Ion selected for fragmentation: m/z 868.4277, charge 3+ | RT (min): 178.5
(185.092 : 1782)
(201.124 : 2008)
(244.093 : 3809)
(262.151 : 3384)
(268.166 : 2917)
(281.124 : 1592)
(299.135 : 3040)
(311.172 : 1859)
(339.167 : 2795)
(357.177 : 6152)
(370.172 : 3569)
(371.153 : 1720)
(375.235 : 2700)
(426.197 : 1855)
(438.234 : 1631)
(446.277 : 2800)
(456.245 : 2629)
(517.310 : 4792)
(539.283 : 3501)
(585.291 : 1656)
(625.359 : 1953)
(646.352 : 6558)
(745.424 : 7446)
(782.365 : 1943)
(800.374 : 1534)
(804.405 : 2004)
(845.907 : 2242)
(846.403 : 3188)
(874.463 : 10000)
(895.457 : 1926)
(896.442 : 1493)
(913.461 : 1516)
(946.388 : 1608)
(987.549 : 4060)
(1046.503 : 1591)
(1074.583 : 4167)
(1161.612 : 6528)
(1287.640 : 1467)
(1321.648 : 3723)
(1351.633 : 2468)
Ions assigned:
y8: 874.463
y7: 745.424
y6: 646.352
y11: 1161.612
b3: 357.177
y5: 517.310
y10: 1074.583
y9: 987.549
b2: 244.093
y12: 1321.648
PSNA internal: 370.172
y2: 262.151
y16++ isotope: 846.403
PSN internal: 299.135
y4: 446.277
b3-H2O: 339.167
y3: 375.235
b4: 456.245
y16++: 845.907
SI internal: 201.124
b7-H2O: 782.365
b8-H2O: 895.457
PS internal: 185.092
b5: 585.291
b4-H2O: 438.234
PSN-H2O internal: 281.124
b7: 800.374
b8: 913.461
b8-NH3: 896.442
Suggested sequence: ENLVEQSIPSNAC[Carbamidomethyl]SSLEVEAAISR
How sure: confident, 99%
Other contenders: nothing close
Molecular formula: C107H179N31O42S
Precursor mass error: +2.6 ppm
Protein: Targeting protein for Xklp2 (TPX2, Q9ULW0)
Observed mass: 2602.261 Da

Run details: Organism(s): Homo sapiens. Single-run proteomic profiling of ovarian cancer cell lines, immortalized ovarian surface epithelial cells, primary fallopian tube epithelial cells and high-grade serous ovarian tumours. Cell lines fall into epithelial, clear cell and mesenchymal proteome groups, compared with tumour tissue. Sample conditions: material: cell line; strain: HEYA8. Digested with trypsin. Note that fragmentation was by HCD.